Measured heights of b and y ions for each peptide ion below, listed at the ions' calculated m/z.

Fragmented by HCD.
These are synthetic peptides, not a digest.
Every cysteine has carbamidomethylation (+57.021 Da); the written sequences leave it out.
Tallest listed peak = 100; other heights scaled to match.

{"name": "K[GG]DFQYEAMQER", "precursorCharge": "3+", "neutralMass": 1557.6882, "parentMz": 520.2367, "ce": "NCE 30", "mzs": [1054.4623, 996.4421, 926.4036, 925.4050, 796.3624, 763.3403, 634.2977, 633.2991, 563.2606, 505.2405, 463.7055, 463.2061, 432.2201, 398.6848, 358.1721, 317.6525, 317.1532, 304.1616, 282.1339, 216.6137, 175.1190], "intensities": [1, 5, 17, 7, 18, 29, 100, 38, 38, 9, 2, 2, 27, 1, 13, 2, 2, 7, 5, 1, 9], "ion": ["y8", "b7", "y7", "b6", "b5", "y6", "y5", "b4", "y4", "b3", "y7++", "b6++", "y3", "b5++", "b2", "y5++", "b4++", "y2", "y4++", "y3++", "y1"]}

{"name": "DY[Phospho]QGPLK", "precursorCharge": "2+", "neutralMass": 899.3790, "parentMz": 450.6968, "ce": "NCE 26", "mzs": [785.3593, 754.2808, 641.1967, 544.1439, 542.3297, 487.1225, 414.2711, 393.1833, 359.0639, 357.2496, 260.1969, 147.1128], "intensities": [11, 4, 2, 12, 48, 17, 100, 2, 63, 25, 11, 57], "ion": ["y6", "b6", "b5", "b4", "y5", "b3", "y4", "y6++", "b2", "y3", "y2", "y1"]}

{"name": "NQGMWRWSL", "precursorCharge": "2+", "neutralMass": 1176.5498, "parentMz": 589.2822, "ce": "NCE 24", "mzs": [1046.4625, 959.4305, 935.4556, 878.4341, 773.3511, 747.3937, 617.2501, 561.3143, 532.2607, 523.7349, 480.2189, 431.1707, 405.2133, 300.1302, 243.1088, 219.1339, 132.1019], "intensities": [4, 9, 100, 11, 8, 32, 2, 12, 6, 18, 4, 8, 4, 13, 45, 11, 6], "ion": ["b8", "b7", "y7", "y6", "b6", "y5", "b5", "y4", "y8++", "b8++", "b7++", "b4", "y3", "b3", "b2", "y2", "y1"]}

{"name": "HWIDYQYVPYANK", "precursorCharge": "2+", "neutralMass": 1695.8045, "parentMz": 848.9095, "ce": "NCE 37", "mzs": [1260.5895, 1145.5626, 1105.5101, 1006.4418, 982.4993, 854.4407, 843.3784, 715.3198, 691.3774, 687.3405, 592.3090, 553.2587, 552.2565, 495.2562, 437.2296, 422.1928, 332.1928, 324.1455, 261.1557, 147.1128], "intensities": [2, 3, 12, 23, 2, 3, 37, 15, 8, 8, 100, 4, 28, 14, 15, 2, 35, 96, 41, 16], "ion": ["y10", "y9", "b8", "b7", "y8", "y7", "b6", "b5", "y6", "y11++", "y5", "b8++", "b4", "y4", "b3", "b6++", "y3", "b2", "y2", "y1"]}

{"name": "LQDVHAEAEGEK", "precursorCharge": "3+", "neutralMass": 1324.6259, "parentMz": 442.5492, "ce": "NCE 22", "mzs": [870.3952, 733.3363, 662.2991, 606.7782, 542.7489, 533.2566, 485.2354, 462.2195, 435.7012, 397.1956, 367.1718, 357.1768, 333.1768, 332.6743, 297.1557, 242.1499, 147.1128], "intensities": [2, 7, 3, 64, 100, 4, 21, 1, 17, 2, 1, 5, 4, 2, 6, 17, 3], "ion": ["y8", "y7", "y6", "y11++", "y10++", "y5", "y9++", "y4", "y8++", "b7++", "y7++", "b3", "y3", "b6++", "b5++", "b2", "y1"]}

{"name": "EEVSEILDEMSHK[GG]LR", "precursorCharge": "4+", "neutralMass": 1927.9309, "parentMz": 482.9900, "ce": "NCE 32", "mzs": [1129.5419, 1014.5150, 885.4724, 754.4318, 687.3196, 678.3586, 667.3998, 621.8166, 574.2355, 565.2746, 530.3409, 507.7611, 445.1929, 443.2398, 414.8802, 377.7196, 358.1609, 334.2036, 288.2030, 259.0925, 175.1190], "intensities": [3, 4, 13, 33, 6, 7, 21, 63, 12, 100, 18, 19, 3, 17, 2, 12, 17, 9, 10, 16, 8], "ion": ["y8", "y7", "y6", "y5", "b6", "y10++", "y4", "y9++", "b5", "y8++", "y3", "y7++", "b4", "y6++", "y9+++", "y5++", "b3", "y4++", "y2", "b2", "y1"]}

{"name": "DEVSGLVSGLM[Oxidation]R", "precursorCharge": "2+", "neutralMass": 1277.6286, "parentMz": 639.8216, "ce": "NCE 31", "mzs": [1034.5663, 935.4979, 848.4658, 791.4444, 700.3512, 678.3604, 601.2828, 579.2919, 517.7868, 492.2599, 488.1987, 468.2526, 435.2384, 431.1772, 344.1452, 322.1544, 245.0768, 175.1190], "intensities": [11, 59, 27, 9, 2, 45, 7, 48, 1, 14, 4, 2, 2, 6, 19, 2, 100, 5], "ion": ["y10", "y9", "y8", "y7", "b7", "y6", "b6", "y5", "y10++", "y4", "b5", "y9++", "y3", "b4", "b3", "y2", "b2", "y1"]}

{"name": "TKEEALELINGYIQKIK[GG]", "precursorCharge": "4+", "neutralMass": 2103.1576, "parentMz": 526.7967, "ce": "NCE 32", "mzs": [1198.6313, 1190.6892, 1077.6051, 1027.5670, 963.5622, 914.4829, 906.5407, 801.3989, 743.4774, 672.3563, 652.3903, 630.3933, 599.8193, 595.8482, 571.3086, 559.2722, 539.3062, 502.3347, 488.2351, 482.2847, 457.7451, 453.7740, 401.2031, 374.2398, 372.2423, 359.1925, 336.6818, 315.7003, 280.1397, 261.1557, 230.1499], "intensities": [3, 3, 22, 6, 35, 69, 19, 100, 85, 55, 5, 80, 2, 12, 5, 65, 22, 60, 11, 13, 8, 4, 13, 40, 14, 8, 5, 3, 4, 63, 11], "ion": ["b11", "y9", "y8", "b9", "y7", "b8", "y6", "b7", "y5", "b6", "y10++", "y4", "b11++", "y9++", "b10++", "b5", "y8++", "y3", "b4", "y7++", "b8++", "y6++", "b7++", "y2", "y5++", "b3", "b6++", "y4++", "b5++", "y1", "b2"]}

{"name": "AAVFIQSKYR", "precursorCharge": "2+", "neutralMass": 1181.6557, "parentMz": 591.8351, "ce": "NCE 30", "mzs": [1040.5887, 941.5203, 794.4519, 681.3679, 556.3166, 553.3093, 520.7980, 502.3024, 471.2638, 466.2773, 397.7296, 389.2183, 341.1876, 338.1823, 242.1499, 175.1190, 143.0815], "intensities": [19, 100, 81, 92, 20, 38, 61, 6, 65, 7, 18, 30, 5, 10, 59, 9, 21], "ion": ["y8", "y7", "y6", "y5", "y9++", "y4", "y8++", "b5", "y7++", "y3", "y6++", "b4", "y5++", "y2", "b3", "y1", "b2"]}

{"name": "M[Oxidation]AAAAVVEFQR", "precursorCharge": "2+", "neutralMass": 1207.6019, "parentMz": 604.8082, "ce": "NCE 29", "mzs": [1061.5739, 990.5367, 919.4996, 848.4625, 777.4254, 759.3705, 678.3569, 630.3279, 579.2885, 531.2595, 450.2459, 432.1911, 361.1540, 290.1169, 219.0798, 175.1190], "intensities": [12, 67, 100, 76, 58, 4, 68, 3, 23, 9, 12, 16, 23, 58, 82, 13], "ion": ["y10", "y9", "y8", "y7", "y6", "b8", "y5", "b7", "y4", "b6", "y3", "b5", "b4", "b3", "b2", "y1"]}

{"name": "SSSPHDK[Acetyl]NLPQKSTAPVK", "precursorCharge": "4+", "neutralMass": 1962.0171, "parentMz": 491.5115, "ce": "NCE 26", "mzs": [1008.4745, 955.5571, 895.3904, 858.5043, 851.4678, 810.9025, 802.9414, 734.4119, 730.4457, 676.8984, 626.0023, 602.3508, 596.9916, 591.8457, 567.9810, 535.6300, 515.3188, 504.7409, 478.2822, 414.2711, 365.7265, 343.2340, 175.0713, 147.1128], "intensities": [1, 4, 1, 1, 4, 2, 7, 11, 5, 1, 66, 10, 100, 2, 57, 62, 2, 1, 24, 1, 1, 4, 22, 11], "ion": ["b9", "y9", "b8", "y8", "y15++", "b15++", "y14++", "y13++", "y7", "y12++", "y17+++", "y6", "y16+++", "y11++", "y15+++", "y14+++", "y5", "b9++", "y9++", "y4", "y7++", "y3", "b2", "y1"]}

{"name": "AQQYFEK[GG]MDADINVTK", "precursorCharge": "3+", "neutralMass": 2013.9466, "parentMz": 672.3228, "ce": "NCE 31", "mzs": [1524.7363, 1377.6678, 1248.6252, 1009.4738, 1006.4874, 908.4327, 875.4469, 844.4034, 767.3359, 762.8718, 760.4199, 689.3828, 638.2933, 624.8163, 574.3559, 505.2405, 491.2249, 461.2718, 347.2289, 328.1616, 248.1605, 200.1030, 147.1128], "intensities": [3, 9, 13, 4, 68, 7, 100, 14, 7, 20, 46, 39, 5, 30, 32, 2, 11, 38, 17, 35, 42, 91, 18], "ion": ["y12", "y11", "y10", "b7", "y9", "y14++", "y8", "y13++", "b6", "y12++", "y7", "y6", "b5", "y10++", "y5", "b7++", "b4", "y4", "y3", "b3", "y2", "b2", "y1"]}